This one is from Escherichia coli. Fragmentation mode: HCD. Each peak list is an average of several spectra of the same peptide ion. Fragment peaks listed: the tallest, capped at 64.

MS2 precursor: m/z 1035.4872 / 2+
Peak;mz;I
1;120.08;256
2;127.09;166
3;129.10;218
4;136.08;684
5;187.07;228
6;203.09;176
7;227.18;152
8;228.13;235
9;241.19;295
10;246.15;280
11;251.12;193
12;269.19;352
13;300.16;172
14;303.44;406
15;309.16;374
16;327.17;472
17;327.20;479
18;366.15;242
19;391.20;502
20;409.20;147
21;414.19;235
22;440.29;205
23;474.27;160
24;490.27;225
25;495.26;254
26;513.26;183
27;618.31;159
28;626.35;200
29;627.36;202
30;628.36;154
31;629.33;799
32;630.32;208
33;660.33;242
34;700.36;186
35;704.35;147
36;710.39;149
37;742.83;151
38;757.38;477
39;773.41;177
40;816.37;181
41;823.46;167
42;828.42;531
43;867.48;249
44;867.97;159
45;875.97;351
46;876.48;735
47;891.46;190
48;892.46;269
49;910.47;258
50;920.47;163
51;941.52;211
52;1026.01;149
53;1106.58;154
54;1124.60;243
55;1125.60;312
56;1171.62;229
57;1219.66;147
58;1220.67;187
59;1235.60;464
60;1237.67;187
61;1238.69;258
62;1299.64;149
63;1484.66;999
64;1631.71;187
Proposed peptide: (+42.01)-LLYEC(+57.02)NPM(+15.99)AFLAEQAGGK
Match confidence: 90%
Other candidates: n/a
Modifications: acetylation on the N-terminus, carbamidomethylation on C5 and oxidation on M8 | Formula: C91H140N22O29S2 | Monoisotopic mass: 2068.9598 Da | Cleavages seen: 5 of 17 | Species: Escherichia coli | Residues the ladder does not order: L1-L2, Y3-N6, P7-A9, A12-K18
Fragment annotation:
| m/z | ion |
|---|---|
| 136.08 | immonium Y |
| 1235.60 | y12 |
| 269.19 | b2 |
| 241.19 | a2 |
| 120.08 | immonium F |
| 660.33 | y7 |
| 1171.62 | y12-CH4SO |
| 129.10 | y1-H2O |
| 773.41 | y8 |
| 920.47 | y9 |
| 618.31 | y12++ |